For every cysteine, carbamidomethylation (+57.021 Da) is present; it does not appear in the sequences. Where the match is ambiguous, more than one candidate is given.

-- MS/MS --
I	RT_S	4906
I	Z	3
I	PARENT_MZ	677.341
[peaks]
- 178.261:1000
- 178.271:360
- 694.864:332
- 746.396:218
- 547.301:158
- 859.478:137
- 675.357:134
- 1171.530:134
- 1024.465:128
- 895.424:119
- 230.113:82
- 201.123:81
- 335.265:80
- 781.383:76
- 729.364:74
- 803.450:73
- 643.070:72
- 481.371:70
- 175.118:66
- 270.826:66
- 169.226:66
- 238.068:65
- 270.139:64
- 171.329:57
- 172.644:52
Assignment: DLSSHQLNEFLAQMLQR
P(correct): 0.99
Modified residues: none
Calculated mass: 2029.0051 Da
Explained intensity: 35%
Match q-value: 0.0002
Order taken from the database: D1-L7, M14-Q16
Peak identities: 175.118 (y1); 201.123 (a2); 547.301 (y4); 675.357 (y5); 729.364 (y6-NH3); 746.396 (y6); 781.383 (b7); 859.478 (y7); 895.424 (b8); 1024.465 (b9); 1171.530 (b10)

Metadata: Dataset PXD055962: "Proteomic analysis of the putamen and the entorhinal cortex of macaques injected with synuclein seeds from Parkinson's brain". Experimental condition: organism: Papio (baboon). Protease for the digest: trypsin. Instrument and fragmentation method: Orbitrap Fusion Lumos, HCD.